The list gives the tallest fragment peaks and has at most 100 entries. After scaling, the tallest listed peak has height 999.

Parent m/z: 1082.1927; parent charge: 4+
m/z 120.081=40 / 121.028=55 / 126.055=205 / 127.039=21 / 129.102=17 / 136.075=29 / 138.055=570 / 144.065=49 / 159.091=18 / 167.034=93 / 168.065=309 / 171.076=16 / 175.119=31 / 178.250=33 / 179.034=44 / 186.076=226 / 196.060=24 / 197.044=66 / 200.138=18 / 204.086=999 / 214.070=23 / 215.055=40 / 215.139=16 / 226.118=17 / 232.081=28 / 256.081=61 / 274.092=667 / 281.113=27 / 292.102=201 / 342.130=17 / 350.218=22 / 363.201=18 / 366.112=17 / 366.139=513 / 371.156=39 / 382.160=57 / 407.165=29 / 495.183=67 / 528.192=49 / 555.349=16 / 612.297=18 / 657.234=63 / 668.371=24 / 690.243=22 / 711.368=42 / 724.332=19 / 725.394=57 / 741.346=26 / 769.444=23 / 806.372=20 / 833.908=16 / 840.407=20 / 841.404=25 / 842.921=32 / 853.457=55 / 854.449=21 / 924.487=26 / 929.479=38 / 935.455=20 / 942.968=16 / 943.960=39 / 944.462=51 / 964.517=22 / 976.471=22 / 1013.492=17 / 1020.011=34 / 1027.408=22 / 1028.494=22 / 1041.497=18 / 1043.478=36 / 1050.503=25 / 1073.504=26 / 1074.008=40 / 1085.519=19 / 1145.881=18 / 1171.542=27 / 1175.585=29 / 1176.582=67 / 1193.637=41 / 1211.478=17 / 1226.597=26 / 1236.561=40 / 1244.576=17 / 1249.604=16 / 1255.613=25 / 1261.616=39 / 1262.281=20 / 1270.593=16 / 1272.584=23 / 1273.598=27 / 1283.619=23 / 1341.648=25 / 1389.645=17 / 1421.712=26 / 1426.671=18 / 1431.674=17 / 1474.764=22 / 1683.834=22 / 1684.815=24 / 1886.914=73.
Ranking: {"LAN[+2641.8881]LTQGEDQYYLR": "probable"}
Modifications: an N-glycan of composition HexNAc2Hex12NeuAc1 on N3
Chemical formula: C173H277N23O103
Theoretical neutral mass: 4324.7145 Da
Precursor mass error: +6.3 ppm
Share of listed intensity explained: 62%
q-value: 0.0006
From protein: Clusterin (CLU, P10909)
Residues: 372-385
Fragment assignments: 204.086 oxonium HexNAc; 274.092 oxonium NeuAc-H2O; 138.055 oxonium HexNAc fragment; 366.139 oxonium HexHexNAc; 168.065 oxonium HexNAc-2H2O; 186.076 oxonium HexNAc-H2O; 292.102 oxonium NeuAc; 1886.914 Y1; 657.234 oxonium HexHexNAcNeuAc; 944.462 Y1 2+ isotope; 528.192 oxonium Hex2HexNAc; 144.065 oxonium HexNAc fragment; 943.960 Y1 2+; 1043.478 y8; 175.119 y1; 136.075 Y immonium; 1171.542 y9; 1273.598 y10 isotope; 741.346 y12-H2O 2+; 1272.584 y10; 1683.834 Y0; 215.139 int(LT)

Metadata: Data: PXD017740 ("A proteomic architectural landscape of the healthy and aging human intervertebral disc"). This sample is of Homo sapiens origin. Sample conditions: material: intervertebral disc; extract: 4M guanidine hydrochloride extract, tryptic peptides; fraction: high pH reversed-phase fraction 2. Peptides were generated by digestion with trypsin. These are HCD spectra acquired on Orbitrap Fusion Lumos.